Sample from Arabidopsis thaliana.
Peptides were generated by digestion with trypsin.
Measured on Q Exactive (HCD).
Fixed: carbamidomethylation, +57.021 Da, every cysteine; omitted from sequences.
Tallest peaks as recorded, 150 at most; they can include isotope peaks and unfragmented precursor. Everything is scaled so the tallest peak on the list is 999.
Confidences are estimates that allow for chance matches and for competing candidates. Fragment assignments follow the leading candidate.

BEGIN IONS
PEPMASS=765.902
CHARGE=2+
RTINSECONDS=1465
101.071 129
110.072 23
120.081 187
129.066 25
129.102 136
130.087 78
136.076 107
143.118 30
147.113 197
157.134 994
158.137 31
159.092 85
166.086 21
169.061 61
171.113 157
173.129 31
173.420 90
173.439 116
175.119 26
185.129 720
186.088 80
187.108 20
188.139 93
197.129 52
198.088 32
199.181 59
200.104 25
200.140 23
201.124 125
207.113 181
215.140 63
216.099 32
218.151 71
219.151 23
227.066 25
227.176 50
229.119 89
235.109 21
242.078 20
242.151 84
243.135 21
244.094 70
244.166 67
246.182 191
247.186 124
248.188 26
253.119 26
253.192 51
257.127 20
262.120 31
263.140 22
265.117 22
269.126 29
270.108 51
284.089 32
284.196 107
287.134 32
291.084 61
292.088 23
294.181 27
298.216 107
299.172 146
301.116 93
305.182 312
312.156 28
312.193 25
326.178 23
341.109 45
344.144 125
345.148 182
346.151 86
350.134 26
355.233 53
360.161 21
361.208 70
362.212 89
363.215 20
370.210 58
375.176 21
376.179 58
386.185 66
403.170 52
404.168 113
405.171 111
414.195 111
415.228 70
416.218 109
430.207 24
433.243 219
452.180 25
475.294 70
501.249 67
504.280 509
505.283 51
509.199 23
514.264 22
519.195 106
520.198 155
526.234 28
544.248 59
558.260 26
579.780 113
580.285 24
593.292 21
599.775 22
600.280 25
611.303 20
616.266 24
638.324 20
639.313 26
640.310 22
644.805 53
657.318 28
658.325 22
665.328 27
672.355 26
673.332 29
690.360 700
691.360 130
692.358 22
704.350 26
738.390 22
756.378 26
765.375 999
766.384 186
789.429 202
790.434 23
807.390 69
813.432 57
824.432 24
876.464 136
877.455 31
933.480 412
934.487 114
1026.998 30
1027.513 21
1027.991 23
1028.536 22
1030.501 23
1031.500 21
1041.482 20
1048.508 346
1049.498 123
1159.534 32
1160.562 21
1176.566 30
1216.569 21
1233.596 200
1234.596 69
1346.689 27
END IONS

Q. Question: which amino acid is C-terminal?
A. Lysine [K].

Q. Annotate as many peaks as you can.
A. 157.13 a2, 185.13 b2, 690.36 y6, 504.28 y5, 933.48 y9, 1048.51 y10, 305.18 y3, 433.24 y4, 789.43 y7, 1233.60 y12, 147.11 y1, 171.11 LG internal, 299.17 LGQ internal, 876.46 y8, 129.10 y1-18, 691.36 y6 isotope, 101.07 imm Q, 201.12 y2-17, 934.49 y9 isotope, 579.78 y11-18^2+, 416.22 y4-17, 284.20 ILG internal, 298.22 b3, 301.12 GQD internal, 159.09 imm W, 186.09 GQ internal, 130.09 y1-17, 218.15 y2, 244.09 QD internal, 415.23 y4-18, 1234.60 y12 isotope, 386.19 WAQ internal, 199.18 IL-28 internal, 355.23 b4, 505.28 y5 isotope, 227.18 IL internal, 1159.53 y11-17, 287.13 AQS internal, 198.09 QS-18 internal, 216.10 QS internal, 158.14 a2 isotope, 143.12 LG-28 internal, 1176.57 y11, 269.13 AQS-18 internal, 673.33 y6-17, 1346.69 y13, 665.33 y13-17^2+, 672.36 y6-18, 200.10 AQ internal, 430.21 GSVW internal, 580.29 y11-18^2+ isotope, 790.43 y7 isotope, 200.14 y2-18, 1030.50 y10-18, 692.36 y6 2nd isotope, 1216.57 y12-17, 1027.51 b10, 1031.50 y10-18 isotope, 187.11 SV internal, 638.32 b7-17

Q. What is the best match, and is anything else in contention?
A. AILGQDGSVWAQSAK
Est. probability: 99%

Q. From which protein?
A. Profilin-1 (PRF1, Q42449), residues 24 to 38 (shared; other genes: 2).